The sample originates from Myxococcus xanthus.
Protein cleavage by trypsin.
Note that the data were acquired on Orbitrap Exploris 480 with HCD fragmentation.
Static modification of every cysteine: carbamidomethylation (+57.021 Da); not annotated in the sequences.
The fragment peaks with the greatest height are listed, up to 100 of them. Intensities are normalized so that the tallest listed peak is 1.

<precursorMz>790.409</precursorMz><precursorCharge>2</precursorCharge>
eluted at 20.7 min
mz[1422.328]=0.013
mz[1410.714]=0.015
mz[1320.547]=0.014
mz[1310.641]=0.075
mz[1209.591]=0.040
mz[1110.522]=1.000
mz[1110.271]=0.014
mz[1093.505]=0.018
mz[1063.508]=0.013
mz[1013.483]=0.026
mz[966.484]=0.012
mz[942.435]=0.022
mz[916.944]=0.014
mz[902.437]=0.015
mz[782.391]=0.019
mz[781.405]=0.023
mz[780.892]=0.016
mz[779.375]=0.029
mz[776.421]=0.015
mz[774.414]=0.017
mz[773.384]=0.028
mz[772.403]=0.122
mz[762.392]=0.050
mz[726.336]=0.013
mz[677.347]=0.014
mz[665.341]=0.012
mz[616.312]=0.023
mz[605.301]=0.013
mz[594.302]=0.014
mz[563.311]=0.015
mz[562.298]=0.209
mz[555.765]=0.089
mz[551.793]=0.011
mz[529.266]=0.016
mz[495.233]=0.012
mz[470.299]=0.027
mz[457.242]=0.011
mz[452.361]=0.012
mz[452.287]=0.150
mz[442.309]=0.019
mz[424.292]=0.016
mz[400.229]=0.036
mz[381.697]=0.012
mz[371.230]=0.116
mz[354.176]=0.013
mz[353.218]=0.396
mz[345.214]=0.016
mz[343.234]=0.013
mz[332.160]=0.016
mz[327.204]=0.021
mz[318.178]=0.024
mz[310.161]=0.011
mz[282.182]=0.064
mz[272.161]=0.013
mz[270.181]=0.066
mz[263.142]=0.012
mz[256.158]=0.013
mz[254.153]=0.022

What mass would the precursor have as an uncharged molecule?
Neutral mass = 2 × (m/z − 1.00728) = 1578.803 Da.

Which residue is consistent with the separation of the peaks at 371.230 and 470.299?
The step is 99.069; valine (V) has residue mass 99.068 and matches it.

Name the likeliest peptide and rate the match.
#1 AVVTVPAYYSEPQR 99%

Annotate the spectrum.
270.181 b3, 332.160 internal-PAY, 343.234 a4, 353.218 b4-H2O, 371.230 b4, 400.229 y3, 452.287 b5-H2O, 470.299 b5, 529.266 y4, 555.765 y9++, 605.301 y10++, 616.312 y5, 779.375 y6, 781.405 prec-H2O++, 942.435 y7, 1013.483 y8, 1093.505 y9-NH3, 1110.522 y9, 1209.591 y10, 1310.641 y11

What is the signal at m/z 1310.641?
m/z 1310.641 represents y11, namely the last 11 residues (TVPAYYSEPQR), charge 1+.

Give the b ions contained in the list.
b3, b4 and b5.